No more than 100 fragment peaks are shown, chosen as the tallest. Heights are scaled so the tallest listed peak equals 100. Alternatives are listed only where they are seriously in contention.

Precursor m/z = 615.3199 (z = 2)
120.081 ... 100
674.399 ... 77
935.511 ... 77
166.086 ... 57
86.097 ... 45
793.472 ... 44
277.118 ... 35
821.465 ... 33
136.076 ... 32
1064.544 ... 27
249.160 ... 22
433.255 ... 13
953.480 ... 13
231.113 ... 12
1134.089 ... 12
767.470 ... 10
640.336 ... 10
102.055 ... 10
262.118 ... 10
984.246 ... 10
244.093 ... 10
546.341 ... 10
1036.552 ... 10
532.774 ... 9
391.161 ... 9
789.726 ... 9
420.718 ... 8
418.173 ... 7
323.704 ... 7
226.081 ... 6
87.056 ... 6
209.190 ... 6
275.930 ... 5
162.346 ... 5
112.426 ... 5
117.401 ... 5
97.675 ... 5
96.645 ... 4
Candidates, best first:
  LYRLQFNEF	secure, 99%
PTMs: none | Molecular formula: C59H84N14O15 | Precursor error: +1.0 ppm | Matched intensity: 85% | Cleavages seen: 7 of 8 | Protein: ADP-ribosylation factor-like protein 4A (ARL4A, P40617) | Organism: Homo sapiens
Peak annotations: 166.09 is y1, 953.48 is y7, 433.26 is b3, 546.34 is b4, 674.40 is b5, 821.47 is b6, 935.51 is b7, 1064.54 is b8, 532.77 is b8^2, 277.12 is y2-18, 391.16 is y3-18, 249.16 is a2, 793.47 is a6, 1036.55 is a8, 226.08 is int NE-18, 244.09 is int NE, 262.12 is int FN, 86.10 is immonium L/I, 87.06 is immonium N, 102.06 is immonium E, 120.08 is immonium F, 136.08 is immonium Y

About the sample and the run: The biological material was derived from Homo sapiens. There was no protease digestion in this experiment. The instrument in this experiment was orbitrap.